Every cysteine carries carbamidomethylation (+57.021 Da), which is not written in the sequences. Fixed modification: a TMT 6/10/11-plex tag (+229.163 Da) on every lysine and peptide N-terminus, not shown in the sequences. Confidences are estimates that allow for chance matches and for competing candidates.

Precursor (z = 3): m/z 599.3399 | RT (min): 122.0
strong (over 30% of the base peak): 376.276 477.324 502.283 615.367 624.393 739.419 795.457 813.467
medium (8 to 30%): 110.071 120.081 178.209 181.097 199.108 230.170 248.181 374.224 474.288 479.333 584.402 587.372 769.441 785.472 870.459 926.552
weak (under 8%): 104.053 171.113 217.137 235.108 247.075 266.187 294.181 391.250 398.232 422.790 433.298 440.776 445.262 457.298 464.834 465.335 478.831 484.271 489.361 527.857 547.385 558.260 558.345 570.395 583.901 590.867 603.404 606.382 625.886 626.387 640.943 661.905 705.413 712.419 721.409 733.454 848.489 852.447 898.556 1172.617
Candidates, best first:
#1 GSQLPTIMDFTK, secure, 99%
Mods: only the fixed ones; Elemental formula: C75[13C]8H136N16[15N]2O23S; Calculated monoisotopic mass: 1794.9956 Da; Error: +1.3 ppm; Explained intensity: 77%; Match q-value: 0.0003; Taxon: Felis catus; Observed mass: 1794.998 Da; Residues the ladder does not order: G1-S2
Identified fragments: {"b4": 615.367, "b3": 502.283, "y1": 376.276, "y2": 477.324, "b6": 813.467, "y4": 739.419, "b6-18": 795.457, "y3": 624.393, "intact tag": 230.170, "a4": 587.372, "y5": 870.459, "immonium F": 120.081, "internal PT-18": 181.097, "a3": 474.288, "b7": 926.552, "a6": 785.472, "b2": 374.224, "internal PT": 199.108, "y4-18": 721.409, "internal PT-28": 171.113, "y5-18": 852.447, "b9": 1172.617, "immonium M": 104.053, "internal PTIMD": 558.260, "b5": 712.419, "y3-18": 606.382, "internal MD": 247.075, "a7": 898.556, "b3-18": 484.271}

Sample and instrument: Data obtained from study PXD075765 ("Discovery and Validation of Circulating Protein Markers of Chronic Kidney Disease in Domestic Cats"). Species: Felis catus. Protein digestion was performed with trypsin. MS used: Orbitrap Fusion Lumos.